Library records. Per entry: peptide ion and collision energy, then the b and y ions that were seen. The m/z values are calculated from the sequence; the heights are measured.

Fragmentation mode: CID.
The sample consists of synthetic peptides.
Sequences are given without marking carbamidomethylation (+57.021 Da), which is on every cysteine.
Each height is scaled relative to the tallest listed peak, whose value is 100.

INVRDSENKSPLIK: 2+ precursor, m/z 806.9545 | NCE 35
[228.134, 1] = b(2); [260.197, 7] = y(2); [327.203, 1] = b(3);
[373.281, 3] = y(3); [400.255, 1] = y(7)^2; [407.706, 1] = b(7)^2;
[470.334, 54] = y(4); [483.304, 8] = b(4); [508.293, 1] = y(9)^2;
[528.775, 8] = b(9)^2; [557.366, 26] = y(5); [565.806, 1] = y(10)^2;
[572.291, 12] = b(10)^2; [598.331, 29] = b(5); [620.818, 10] = b(11)^2;
[677.360, 26] = b(12)^2; [685.363, 17] = b(6); [685.461, 17] = y(6);
[693.391, 6] = y(12)^2; [733.902, 69] = b(13)^2; [750.412, 5] = y(13)^2;
[799.504, 11] = y(7); [814.405, 28] = b(7); [928.448, 39] = b(8);
[928.546, 39] = y(8); [1015.578, 17] = y(9); [1056.543, 100] = b(9);
[1130.605, 9] = y(10); [1143.575, 50] = b(10); [1240.628, 3] = b(11);
[1286.706, 8] = y(11); [1353.712, 15] = b(12); [1385.775, 1] = y(12);
[1466.796, 6] = b(13); [1499.818, 1] = y(13)

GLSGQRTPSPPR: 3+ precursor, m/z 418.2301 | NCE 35
[171.113, 8] = b(2); [175.119, 1] = y(1); [185.116, 1] = y(3)^2;
[258.145, 3] = b(3); [272.172, 1] = y(2); [277.158, 5] = y(5)^2;
[300.167, 1] = b(6)^2; [315.166, 1] = b(4); [327.682, 1] = y(6)^2;
[350.690, 7] = b(7)^2; [369.224, 2] = y(3); [399.217, 1] = b(8)^2;
[405.733, 2] = y(7)^2; [442.733, 2] = b(9)^2; [443.225, 2] = b(5);
[456.257, 1] = y(4); [469.762, 4] = y(8)^2; [491.259, 1] = b(10)^2;
[498.273, 14] = y(9)^2; [541.789, 100] = y(10)^2; [553.309, 9] = y(5);
[598.331, 1] = y(11)^2; [599.326, 1] = b(6); [654.357, 1] = y(6);
[700.374, 1] = b(7)

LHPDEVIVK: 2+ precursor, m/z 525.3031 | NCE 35
[246.181, 1] = y(2); [251.150, 46] = b(2); [346.174, 1] = b(6)^2;
[348.203, 1] = b(3); [359.265, 1] = y(3); [400.232, 1] = y(7)^2;
[402.716, 1] = b(7)^2; [452.250, 1] = b(8)^2; [458.334, 1] = y(4);
[463.230, 1] = b(4); [468.761, 4] = y(8)^2; [587.376, 1] = y(5);
[592.273, 1] = b(5); [691.341, 1] = b(6); [702.403, 1] = y(6);
[799.456, 100] = y(7); [804.425, 1] = b(7); [903.493, 1] = b(8);
[936.515, 1] = y(8)

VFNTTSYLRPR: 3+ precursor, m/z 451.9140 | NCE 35
[175.119, 1] = y(1); [247.144, 11] = b(2); [271.182, 1] = y(4)^2;
[272.172, 1] = y(2); [352.714, 1] = y(5)^2; [361.187, 1] = b(3);
[396.230, 1] = y(6)^2; [446.754, 3] = y(7)^2; [462.235, 1] = b(4);
[497.277, 10] = y(8)^2; [554.299, 100] = y(9)^2; [563.282, 1] = b(5);
[627.833, 12] = y(10)^2; [650.314, 1] = b(6); [704.420, 1] = y(5)

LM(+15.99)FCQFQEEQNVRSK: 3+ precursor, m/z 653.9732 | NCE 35
[234.145, 1] = y(2); [245.161, 1] = y(4)^2; [261.127, 2] = b(2);
[302.182, 1] = y(5)^2; [366.212, 1] = y(6)^2; [390.246, 1] = y(3);
[408.195, 2] = b(3); [430.733, 1] = y(7)^2; [489.314, 1] = y(4);
[495.254, 1] = y(8)^2; [559.283, 1] = y(9)^2; [568.226, 1] = b(4);
[603.357, 1] = y(5); [632.818, 21] = y(10)^2; [696.284, 1] = b(5);
[696.847, 3] = y(11)^2; [731.416, 1] = y(6); [776.862, 13] = y(12)^2;
[843.353, 1] = b(6); [850.396, 100] = y(13)^2; [860.458, 1] = y(7);
[863.887, 1] = b(13)^2; [907.403, 1] = b(14)^2; [923.914, 6] = y(14)^2;
[971.411, 1] = b(7); [989.501, 1] = y(8); [1100.454, 1] = b(8);
[1117.560, 1] = y(9); [1229.497, 1] = b(9); [1264.628, 1] = y(10);
[1392.687, 1] = y(11)

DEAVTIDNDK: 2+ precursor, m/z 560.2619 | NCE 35
[245.077, 24] = b(2); [262.140, 1] = y(2); [302.650, 1] = y(5)^2;
[316.114, 43] = b(3); [353.174, 1] = y(6)^2; [376.183, 3] = y(3);
[402.709, 1] = y(7)^2; [415.182, 40] = b(4); [438.227, 2] = y(8)^2;
[491.210, 20] = y(4); [502.748, 3] = y(9)^2; [516.230, 10] = b(5);
[604.294, 17] = y(5); [629.314, 6] = b(6); [705.341, 100] = y(6);
[744.341, 2] = b(7); [804.410, 26] = y(7); [858.384, 2] = b(8);
[875.447, 27] = y(8); [973.411, 1] = b(9); [1004.490, 1] = y(9)

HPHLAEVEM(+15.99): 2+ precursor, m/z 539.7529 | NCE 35
[166.053, 31] = y(1); [235.119, 70] = b(2); [243.135, 1] = b(4)^2;
[278.653, 6] = b(5)^2; [295.096, 35] = y(2); [343.174, 4] = b(6)^2;
[372.178, 3] = b(3); [392.709, 15] = b(7)^2; [394.164, 29] = y(3);
[457.230, 57] = b(8)^2; [471.223, 5] = y(8)^2; [485.262, 11] = b(4);
[523.207, 10] = y(4); [556.299, 18] = b(5); [594.244, 10] = y(5);
[685.342, 44] = b(6); [707.328, 7] = y(6); [784.410, 99] = b(7);
[844.387, 65] = y(7); [913.453, 100] = b(8); [941.440, 13] = y(8)

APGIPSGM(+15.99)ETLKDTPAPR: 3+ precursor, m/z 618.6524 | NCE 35
[226.119, 2] = b(3); [271.158, 1] = y(5)^2; [272.172, 1] = y(2);
[339.203, 11] = b(4); [343.209, 1] = y(3); [436.255, 1] = b(5);
[440.262, 1] = y(4); [449.261, 1] = y(8)^2; [499.785, 1] = y(9)^2;
[523.287, 1] = b(6); [541.309, 4] = y(5); [564.306, 1] = y(10)^2;
[580.309, 1] = b(7); [656.336, 1] = y(6); [657.324, 1] = b(13)^2;
[666.335, 1] = y(12)^2; [709.851, 1] = y(13)^2; [727.344, 1] = b(8);
[756.374, 1] = b(15)^2; [758.377, 100] = y(14)^2; [784.431, 1] = y(7);
[814.919, 1] = y(15)^2; [840.419, 1] = b(17)^2; [843.430, 7] = y(16)^2;
[856.387, 1] = b(9); [897.515, 1] = y(8); [957.435, 1] = b(10);
[998.563, 1] = y(9); [1070.519, 1] = b(11); [1127.605, 1] = y(10);
[1198.614, 1] = b(12)

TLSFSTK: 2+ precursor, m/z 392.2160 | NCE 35
[147.113, 1] = y(1); [215.139, 31] = b(2); [248.160, 1] = y(2);
[285.150, 1] = y(5)^2; [302.171, 1] = b(3); [335.193, 1] = y(3);
[341.692, 1] = y(6)^2; [449.239, 1] = b(4); [482.261, 4] = y(4);
[536.271, 1] = b(5); [569.293, 100] = y(5); [637.319, 1] = b(6);
[682.377, 1] = y(6)

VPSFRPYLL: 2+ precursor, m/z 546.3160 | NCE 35
[197.128, 5] = b(2); [245.186, 2] = y(2); [284.160, 1] = b(3);
[294.169, 1] = b(5)^2; [331.205, 1] = y(5)^2; [408.249, 1] = y(3);
[424.227, 1] = b(7)^2; [431.229, 14] = b(4); [448.255, 1] = y(7)^2;
[480.769, 21] = b(8)^2; [496.782, 100] = y(8)^2; [505.302, 5] = y(4);
[587.330, 6] = b(5); [661.403, 3] = y(5); [684.383, 1] = b(6);
[808.472, 3] = y(6); [847.446, 3] = b(7); [895.504, 19] = y(7);
[960.530, 4] = b(8); [992.556, 5] = y(8)

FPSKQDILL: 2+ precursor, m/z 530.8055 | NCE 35
[245.128, 23] = b(2); [245.186, 23] = y(2); [332.160, 1] = b(3);
[352.174, 2] = b(6)^2; [358.270, 2] = y(3); [365.229, 1] = y(6)^2;
[408.716, 22] = b(7)^2; [408.745, 22] = y(7)^2; [457.271, 53] = y(8)^2;
[460.255, 4] = b(4); [465.258, 100] = b(8)^2; [473.297, 3] = y(4);
[588.314, 3] = b(5); [601.356, 4] = y(5); [703.341, 8] = b(6);
[729.451, 2] = y(6); [816.425, 68] = b(7); [816.483, 68] = y(7);
[913.535, 3] = y(8); [929.509, 21] = b(8)

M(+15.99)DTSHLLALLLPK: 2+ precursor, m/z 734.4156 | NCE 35
[244.166, 44] = y(2); [263.070, 7] = b(2); [351.150, 1] = b(6)^2;
[357.250, 21] = y(3); [364.117, 2] = b(3); [384.273, 1] = y(7)^2;
[443.210, 2] = b(8)^2; [451.149, 2] = b(4); [470.334, 13] = y(4);
[499.752, 9] = b(9)^2; [509.345, 11] = y(9)^2; [552.861, 5] = y(10)^2;
[556.294, 10] = b(10)^2; [583.418, 16] = y(5); [588.208, 11] = b(5);
[603.384, 31] = y(11)^2; [612.836, 1] = b(11)^2; [654.455, 28] = y(6);
[660.898, 2] = y(12)^2; [661.363, 4] = b(12)^2; [701.292, 24] = b(6);
[767.539, 38] = y(7); [814.376, 19] = b(7); [880.623, 28] = y(8);
[885.413, 20] = b(8); [998.498, 32] = b(9); [1017.682, 21] = y(9);
[1104.714, 14] = y(10); [1111.582, 68] = b(10); [1205.762, 6] = y(11);
[1224.666, 100] = b(11); [1320.789, 1] = y(12); [1321.718, 1] = b(12)

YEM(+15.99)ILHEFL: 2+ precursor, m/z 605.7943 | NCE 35
[273.140, 1] = y(4)^2; [279.170, 7] = y(2); [293.113, 10] = b(2);
[386.224, 1] = y(6)^2; [402.191, 3] = b(6)^2; [408.213, 3] = y(3);
[440.149, 12] = b(3); [459.741, 3] = y(7)^2; [466.713, 14] = b(7)^2;
[524.263, 3] = y(8)^2; [540.247, 100] = b(8)^2; [545.272, 19] = y(4);
[553.233, 9] = b(4); [658.356, 11] = y(5); [666.317, 9] = b(5);
[771.440, 13] = y(6); [803.376, 11] = b(6); [918.475, 26] = y(7);
[932.418, 16] = b(7); [1047.518, 2] = y(8); [1079.487, 22] = b(8)